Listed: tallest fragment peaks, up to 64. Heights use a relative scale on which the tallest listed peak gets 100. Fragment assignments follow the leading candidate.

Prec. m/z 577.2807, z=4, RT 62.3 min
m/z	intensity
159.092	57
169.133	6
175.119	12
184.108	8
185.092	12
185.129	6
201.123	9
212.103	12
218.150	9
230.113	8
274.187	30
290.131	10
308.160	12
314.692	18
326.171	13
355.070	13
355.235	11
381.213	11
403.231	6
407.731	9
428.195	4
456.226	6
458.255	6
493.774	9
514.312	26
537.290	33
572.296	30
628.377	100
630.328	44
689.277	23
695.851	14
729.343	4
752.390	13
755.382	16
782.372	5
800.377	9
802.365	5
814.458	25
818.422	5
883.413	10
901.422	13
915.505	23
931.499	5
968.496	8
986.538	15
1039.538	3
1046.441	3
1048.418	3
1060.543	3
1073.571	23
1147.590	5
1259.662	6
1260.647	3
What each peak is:
201.12,y2-NH3
218.15,y2
689.28,b6
802.37,b7
818.42,y7
931.50,y8
1046.44,b9
1060.54,y9
1147.59,y10
1260.65,y11
Peptide: RNDSSELEDLSELEDLKDAK
Confidence: good, 90%
Elemental formula: C94H156N26O41; Calculated monoisotopic mass: 2305.0921 Da; Error: +0.7 ppm; Matched intensity: 9%; Bonds covered: 8 of 19; Protein: SWI/SNF-related matrix-associated actin-dependent regulator of chromatin subfamily A containing DEAD/H box 1 (Smarcad1, Q04692); Residues: 141-160; Protein's organism: Mus musculus; Precursor neutral mass: 2305.094 Da; Order not shown by the fragments: R1-E6, E8-D9, E14-D18, A19-K20

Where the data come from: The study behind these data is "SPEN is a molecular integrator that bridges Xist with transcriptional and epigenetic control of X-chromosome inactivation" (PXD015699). The sample derives from Mus musculus. The peptides result from digestion with trypsin. MS2 spectra: HCD, acquired on Q Exactive HF-X.